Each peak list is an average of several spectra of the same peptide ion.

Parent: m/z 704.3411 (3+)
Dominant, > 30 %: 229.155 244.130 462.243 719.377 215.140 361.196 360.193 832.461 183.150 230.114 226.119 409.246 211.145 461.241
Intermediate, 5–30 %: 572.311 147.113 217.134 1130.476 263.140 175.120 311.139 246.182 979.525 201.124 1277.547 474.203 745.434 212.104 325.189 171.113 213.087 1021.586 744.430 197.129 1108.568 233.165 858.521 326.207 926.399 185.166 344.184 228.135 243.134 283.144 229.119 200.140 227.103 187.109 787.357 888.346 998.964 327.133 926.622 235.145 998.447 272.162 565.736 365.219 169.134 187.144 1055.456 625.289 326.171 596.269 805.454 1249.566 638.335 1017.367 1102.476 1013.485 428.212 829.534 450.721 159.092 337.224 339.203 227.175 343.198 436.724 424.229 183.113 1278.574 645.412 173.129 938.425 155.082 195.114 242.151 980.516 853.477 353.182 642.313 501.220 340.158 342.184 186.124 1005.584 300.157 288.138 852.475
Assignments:
m/z 147.113: y1 +K
m/z 246.182: y2 +V
m/z 409.246: y3 +Y
m/z 572.311: y4 +Y
m/z 719.377: y5 +F
m/z 360.193: y5^2
m/z 832.461: y6 +I
m/z 979.525: y7 +F
m/z 1108.568: y8 +E
m/z 171.113: b2 +IG
m/z 787.357: b7
m/z 450.721: b8^2 +I
m/z 229.155: y2-NH3
m/z 424.229: b4-H2O
m/z 474.203: internal-FYY
m/z 980.516: y7 13C
Possible sequences: {"IGDRCQNICEFIFYYVK": "almost certain, 99%"}
Calculated monoisotopic mass: 2110.0016 Da | Intensity explained: 25% | Protein's organism: Escherichia coli | Order not shown by the fragments: I1-G2, D3-N7

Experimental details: This one is from Escherichia coli. MS/MS fragmentation: HCD.